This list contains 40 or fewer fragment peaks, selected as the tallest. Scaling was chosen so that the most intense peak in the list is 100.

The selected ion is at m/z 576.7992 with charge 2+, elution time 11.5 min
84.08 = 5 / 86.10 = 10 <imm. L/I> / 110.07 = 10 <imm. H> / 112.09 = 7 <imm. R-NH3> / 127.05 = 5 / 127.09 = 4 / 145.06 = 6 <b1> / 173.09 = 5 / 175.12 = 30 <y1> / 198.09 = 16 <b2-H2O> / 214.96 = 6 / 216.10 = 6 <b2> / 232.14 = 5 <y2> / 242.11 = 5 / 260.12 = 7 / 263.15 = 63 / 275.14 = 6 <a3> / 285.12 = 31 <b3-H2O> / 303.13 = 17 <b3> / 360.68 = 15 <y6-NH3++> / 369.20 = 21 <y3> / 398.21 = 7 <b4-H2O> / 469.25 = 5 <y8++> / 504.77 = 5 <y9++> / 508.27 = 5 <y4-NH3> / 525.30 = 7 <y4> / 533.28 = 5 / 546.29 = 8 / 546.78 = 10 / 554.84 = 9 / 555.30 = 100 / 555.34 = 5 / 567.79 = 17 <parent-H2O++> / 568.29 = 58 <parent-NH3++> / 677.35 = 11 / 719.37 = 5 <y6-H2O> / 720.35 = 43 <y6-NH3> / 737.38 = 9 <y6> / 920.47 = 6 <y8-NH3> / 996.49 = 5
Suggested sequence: (carb)-TASLPDRHGR (high)
Modifications: carbamylation on the N-terminus
Molecular formula: C46H77N19O16
Explained intensity: 58%
Backbone bonds with an ion: 8 of 9
Stretches of unproven order: P5-D6

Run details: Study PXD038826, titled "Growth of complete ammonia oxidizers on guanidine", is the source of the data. Organism: Candidatus Nitrospira inopinata. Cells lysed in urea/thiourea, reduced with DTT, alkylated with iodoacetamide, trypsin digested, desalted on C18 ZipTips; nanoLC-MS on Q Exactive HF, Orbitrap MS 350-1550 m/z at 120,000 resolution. Proteins were digested with trypsin. Measured on Q Exactive HF (HCD).